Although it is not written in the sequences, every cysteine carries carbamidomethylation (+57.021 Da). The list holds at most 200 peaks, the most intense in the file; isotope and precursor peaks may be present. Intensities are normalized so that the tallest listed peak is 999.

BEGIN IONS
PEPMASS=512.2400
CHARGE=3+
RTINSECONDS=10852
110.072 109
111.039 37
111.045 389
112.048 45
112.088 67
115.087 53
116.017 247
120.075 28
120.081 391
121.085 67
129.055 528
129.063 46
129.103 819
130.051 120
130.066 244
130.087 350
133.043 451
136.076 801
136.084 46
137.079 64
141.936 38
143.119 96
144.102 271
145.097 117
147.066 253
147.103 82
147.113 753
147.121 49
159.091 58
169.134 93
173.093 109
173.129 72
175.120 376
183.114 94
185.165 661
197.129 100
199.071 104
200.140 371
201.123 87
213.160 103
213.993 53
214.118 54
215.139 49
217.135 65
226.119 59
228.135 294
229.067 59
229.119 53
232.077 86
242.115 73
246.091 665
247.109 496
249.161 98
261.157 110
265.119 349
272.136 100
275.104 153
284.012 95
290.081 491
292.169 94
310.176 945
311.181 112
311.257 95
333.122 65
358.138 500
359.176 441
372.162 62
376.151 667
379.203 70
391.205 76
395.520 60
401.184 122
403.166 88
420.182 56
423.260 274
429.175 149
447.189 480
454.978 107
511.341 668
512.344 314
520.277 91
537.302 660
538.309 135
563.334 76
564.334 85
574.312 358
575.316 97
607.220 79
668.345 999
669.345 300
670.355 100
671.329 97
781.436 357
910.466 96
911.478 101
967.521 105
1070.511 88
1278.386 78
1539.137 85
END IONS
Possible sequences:
1. EYTACELMNIYK: very likely
Molecular formula: C67H103N15O22S2 | Monoisotopic mass: 1533.6844 Da | Precursor error: +9.0 ppm | Explained intensity: 44% | Source protein: Phenylalanine--tRNA ligase beta subunit (FARSB, Q9NSD9) | Location: 191-202 | Taxon: Homo sapiens | Order taken from the database: E1-A4
Explained peaks:
| m/z | ion |
|---|---|
| 129.103 | y1-H2O |
| 130.087 | y1-NH3 |
| 133.043 | C(cam) immonium |
| 136.076 | Y immonium |
| 137.079 | Y immonium 13C |
| 147.113 | y1 |
| 265.119 | a2 |
| 275.104 | b2-H2O |
| 310.176 | y2 |
| 311.181 | y2 13C |
| 333.122 | internal TAC |
| 359.176 | internal LMN |
| 376.151 | b3-H2O |
| 403.166 | internal CEL |
| 423.260 | y3 |
| 447.189 | b4-H2O |
| 520.277 | y4-NH3 |
| 537.302 | y4 |
| 538.309 | y4 13C |
| 607.220 | b5-H2O |
| 668.345 | y5 |
| 669.345 | y5 13C |
| 781.436 | y6 |
| 910.466 | y7 |
| 1070.511 | y8 |

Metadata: The sample analysed here came from Homo sapiens. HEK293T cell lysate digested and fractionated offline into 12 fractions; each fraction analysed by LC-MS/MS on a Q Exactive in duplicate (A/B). Recorded for this sample: strain: HEK293T; material: cells; method: Q Exactive, data-dependent MS/MS. Cleavage enzyme: trypsin. Fragmentation by HCD.